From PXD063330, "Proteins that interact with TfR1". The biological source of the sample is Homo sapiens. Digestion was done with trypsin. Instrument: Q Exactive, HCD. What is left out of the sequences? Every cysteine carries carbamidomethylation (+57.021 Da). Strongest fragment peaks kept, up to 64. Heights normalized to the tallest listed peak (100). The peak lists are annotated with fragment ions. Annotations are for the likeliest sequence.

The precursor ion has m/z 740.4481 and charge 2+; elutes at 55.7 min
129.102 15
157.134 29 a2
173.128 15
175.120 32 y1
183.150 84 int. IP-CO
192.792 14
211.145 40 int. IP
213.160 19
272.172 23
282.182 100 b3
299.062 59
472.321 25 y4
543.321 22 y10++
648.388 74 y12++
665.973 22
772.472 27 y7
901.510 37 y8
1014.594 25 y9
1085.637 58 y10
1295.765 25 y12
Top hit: AIPLALEGKDLLAR
Est. probability: 99%
Close rivals: none found
PTMs: none | Formula: C67H118N18O19 | Error: -0.3 ppm | Explained intensity: 78% | From protein: Probable ATP-dependent RNA helicase DDX56 (DDX56, Q9NY93) | Protein's organism: Homo sapiens | Precursor neutral mass: 1478.882 Da | Stretches of unproven order: A1-I2, G8-D10, L11-A13